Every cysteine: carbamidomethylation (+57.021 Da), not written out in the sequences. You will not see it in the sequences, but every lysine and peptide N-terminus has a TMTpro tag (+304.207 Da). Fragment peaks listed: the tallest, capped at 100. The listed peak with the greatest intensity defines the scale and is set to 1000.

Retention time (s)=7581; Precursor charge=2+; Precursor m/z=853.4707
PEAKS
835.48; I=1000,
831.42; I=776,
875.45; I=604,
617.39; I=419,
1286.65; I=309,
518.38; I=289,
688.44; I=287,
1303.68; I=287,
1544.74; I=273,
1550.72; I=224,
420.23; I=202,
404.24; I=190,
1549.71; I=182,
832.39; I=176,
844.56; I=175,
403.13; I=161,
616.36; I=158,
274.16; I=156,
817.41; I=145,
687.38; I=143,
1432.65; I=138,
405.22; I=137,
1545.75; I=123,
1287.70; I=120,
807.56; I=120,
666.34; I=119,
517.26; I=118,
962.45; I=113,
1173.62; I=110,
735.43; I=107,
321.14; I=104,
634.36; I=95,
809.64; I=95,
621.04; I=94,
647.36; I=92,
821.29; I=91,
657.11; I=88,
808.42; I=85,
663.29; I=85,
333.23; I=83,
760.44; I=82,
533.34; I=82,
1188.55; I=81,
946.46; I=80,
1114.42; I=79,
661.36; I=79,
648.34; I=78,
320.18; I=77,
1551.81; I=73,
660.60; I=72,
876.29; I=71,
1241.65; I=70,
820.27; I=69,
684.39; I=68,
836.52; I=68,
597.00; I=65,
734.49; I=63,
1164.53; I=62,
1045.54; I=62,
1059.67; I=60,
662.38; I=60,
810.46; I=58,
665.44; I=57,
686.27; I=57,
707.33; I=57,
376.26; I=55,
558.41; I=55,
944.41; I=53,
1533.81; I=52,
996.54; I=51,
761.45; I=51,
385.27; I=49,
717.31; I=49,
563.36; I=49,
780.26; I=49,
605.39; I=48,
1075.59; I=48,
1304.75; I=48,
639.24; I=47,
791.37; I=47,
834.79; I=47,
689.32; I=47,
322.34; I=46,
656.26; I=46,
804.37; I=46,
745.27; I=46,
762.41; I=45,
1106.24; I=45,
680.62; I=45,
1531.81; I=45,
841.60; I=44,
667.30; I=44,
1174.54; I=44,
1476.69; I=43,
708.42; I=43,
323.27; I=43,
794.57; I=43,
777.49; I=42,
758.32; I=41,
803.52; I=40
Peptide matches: {"NLDLDSIIDEVR": "99%"}
Mods: only the fixed ones; Matched intensity: 35%; Backbone bonds with an ion: 10 of 11; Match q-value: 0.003; Protein: Keratin, type II cytoskeletal 71 (KRT71, Q3SY84); Taxon: Homo sapiens
Fragment ions: 274.16 is y2 +VR, 403.13 is y3 +E, 518.38 is y4 +D, 831.42 is y7 +SII, 946.46 is y8 +D, 1059.67 is y9 +L, 1287.70 is y11 +LD, 647.36 is b3 +NLD, 760.44 is b4 +L, 875.45 is b5 +D, 962.45 is b6 +S, 1075.59 is b7 +I, 1188.55 is b8 +I, 1303.68 is b9 +D, 1432.65 is b10 +E, 1531.81 is b11 +V, 385.27 is y3-H2O, 944.41 is b6-H2O, 1286.65 is b9-NH3, 844.56 is precursor-H2O++, 761.45 is b4 13C, 832.39 is y7 13C, 876.29 is b5 13C, 1304.75 is b9 13C

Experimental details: The sample analysed here came from Homo sapiens. Experimental condition: strain: HEK293; material: streptavidin pulldown of cell lysate; extract: biotinylated proteins (BASU proximity labelling, streptavidin enrichment); mixed conditions: ZIKV sfRNA-BoxB or control RNA motif, Zika virus or mock infection. Proteins were subjected to digestion with trypsin. Data were collected with CID fragmentation on Q Exactive HF. Low-resolution MS/MS; allow 0.5 m/z on fragment masses.